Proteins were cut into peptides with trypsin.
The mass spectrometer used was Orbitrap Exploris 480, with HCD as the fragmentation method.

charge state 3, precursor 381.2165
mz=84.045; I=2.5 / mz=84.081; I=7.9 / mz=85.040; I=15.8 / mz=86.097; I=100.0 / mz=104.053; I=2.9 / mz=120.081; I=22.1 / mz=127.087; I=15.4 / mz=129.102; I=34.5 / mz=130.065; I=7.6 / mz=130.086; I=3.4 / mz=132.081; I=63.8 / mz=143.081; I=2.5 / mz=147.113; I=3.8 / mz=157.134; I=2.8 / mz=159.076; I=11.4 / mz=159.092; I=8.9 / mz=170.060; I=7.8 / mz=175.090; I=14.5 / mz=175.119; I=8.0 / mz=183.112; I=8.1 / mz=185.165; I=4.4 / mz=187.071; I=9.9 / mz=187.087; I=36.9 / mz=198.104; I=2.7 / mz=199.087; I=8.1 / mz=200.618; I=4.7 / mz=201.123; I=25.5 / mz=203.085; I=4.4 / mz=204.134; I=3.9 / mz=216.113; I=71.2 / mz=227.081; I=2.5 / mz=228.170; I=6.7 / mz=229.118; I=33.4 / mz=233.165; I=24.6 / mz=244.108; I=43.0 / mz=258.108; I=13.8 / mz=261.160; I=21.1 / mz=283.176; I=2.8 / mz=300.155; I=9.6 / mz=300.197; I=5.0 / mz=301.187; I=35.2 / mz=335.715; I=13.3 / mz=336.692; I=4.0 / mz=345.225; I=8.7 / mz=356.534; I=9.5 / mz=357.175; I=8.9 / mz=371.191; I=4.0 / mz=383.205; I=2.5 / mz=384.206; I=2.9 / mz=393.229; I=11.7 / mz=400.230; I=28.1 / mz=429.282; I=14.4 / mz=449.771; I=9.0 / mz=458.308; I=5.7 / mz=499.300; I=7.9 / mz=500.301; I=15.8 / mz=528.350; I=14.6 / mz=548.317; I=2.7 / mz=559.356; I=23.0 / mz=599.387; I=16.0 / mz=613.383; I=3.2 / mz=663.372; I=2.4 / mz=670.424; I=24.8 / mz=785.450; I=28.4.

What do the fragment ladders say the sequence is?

The precursor has m/z 381.2165 and charge 3+, which gives a neutral mass of 1140.628 Da.

Starting from water plus a proton (19.018), the y series reads from the C-terminus:
y1 147.113: +128.095 = K
y2 204.134: +57.021 = G
y3 301.187: +97.053 = P
y4 429.282: +128.095 = K
y5 528.350: +99.068 = V
y6 599.387: +71.037 = A
y7 670.424: +71.037 = A
y8 785.450: +115.026 = D
Taking the last y ion from MH+ leaves 356.18 = an unresolved gap

Together the steps give <gap 356.18>DAAVKPGK, with each open stretch written as its mass.

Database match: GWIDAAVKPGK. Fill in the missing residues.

The gap of 356.18 is GWI, calculated 356.185.
The peptide's calculated mass is 1140.629 Da.

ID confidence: firm
Peak labels:
imm(K-NH3)	84.081
imm(L/I)	86.097
y1-H2O	129.102
y1-NH3	130.086
internal AA	143.081
y1	147.113
internal DA-CO	159.076
imm(W)	159.092
internal DA	187.071
internal ID-CO	201.123
y2	204.134
a2	216.113
internal VK	228.170
internal ID	229.118
b2	244.108
internal DAA	258.108
y3-H2O	283.176
internal IDA	300.155
y6++	300.197
y3	301.187
y7++	335.715
internal DAAV	357.175
internal IDAA	371.191
y8++	393.229
y4	429.282
y9++	449.771
y5	528.350
y6	599.387
y7	670.424
y8	785.450